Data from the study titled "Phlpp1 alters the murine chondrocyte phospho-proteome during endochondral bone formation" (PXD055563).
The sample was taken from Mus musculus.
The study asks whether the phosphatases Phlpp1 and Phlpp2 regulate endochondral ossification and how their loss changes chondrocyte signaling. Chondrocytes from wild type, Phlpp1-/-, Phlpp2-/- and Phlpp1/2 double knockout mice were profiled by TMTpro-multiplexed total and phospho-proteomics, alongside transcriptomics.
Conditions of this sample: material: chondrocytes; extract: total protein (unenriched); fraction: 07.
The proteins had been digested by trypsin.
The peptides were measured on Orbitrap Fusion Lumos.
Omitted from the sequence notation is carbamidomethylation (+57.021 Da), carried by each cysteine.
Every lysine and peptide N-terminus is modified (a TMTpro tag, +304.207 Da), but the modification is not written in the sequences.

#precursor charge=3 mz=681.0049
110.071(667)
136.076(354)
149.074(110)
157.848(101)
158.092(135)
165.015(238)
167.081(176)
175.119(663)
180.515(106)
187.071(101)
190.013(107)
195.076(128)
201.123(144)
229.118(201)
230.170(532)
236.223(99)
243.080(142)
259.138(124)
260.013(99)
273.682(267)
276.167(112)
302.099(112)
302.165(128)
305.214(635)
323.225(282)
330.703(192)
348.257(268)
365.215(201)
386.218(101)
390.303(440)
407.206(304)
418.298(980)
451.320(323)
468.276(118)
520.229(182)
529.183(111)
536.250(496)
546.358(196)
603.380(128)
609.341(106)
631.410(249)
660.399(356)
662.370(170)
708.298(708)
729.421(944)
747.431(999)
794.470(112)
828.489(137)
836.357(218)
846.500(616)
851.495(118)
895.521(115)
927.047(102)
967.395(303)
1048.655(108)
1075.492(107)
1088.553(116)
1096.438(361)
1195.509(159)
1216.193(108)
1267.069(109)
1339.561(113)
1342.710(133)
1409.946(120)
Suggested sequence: IQGGSVVEMQGDEMTR - 99%
Modified residues: only the fixed ones | Monoisotopic mass: 2039.9941 Da | Mass error: -0.6 ppm | Bond coverage: 14 of 15 | Residues whose order the peaks leave open: G11-D12
Fragment assignments:
y1 175.12
y2 276.17
y3 407.21
y4 536.25
y6 708.30
y7 836.36
y8 967.40
y9 1096.44
y10 1195.51
b1 418.30
b2 546.36
b3 603.38
b4 660.40
b5 747.43
b6 846.50
y1-NH3 158.09
y2-NH3 259.14
b5-H2O 729.42
b6-H2O 828.49
a1 390.30
internal VE-CO 201.12
internal VE 229.12
internal GDE 302.10
cleaved tag 305.21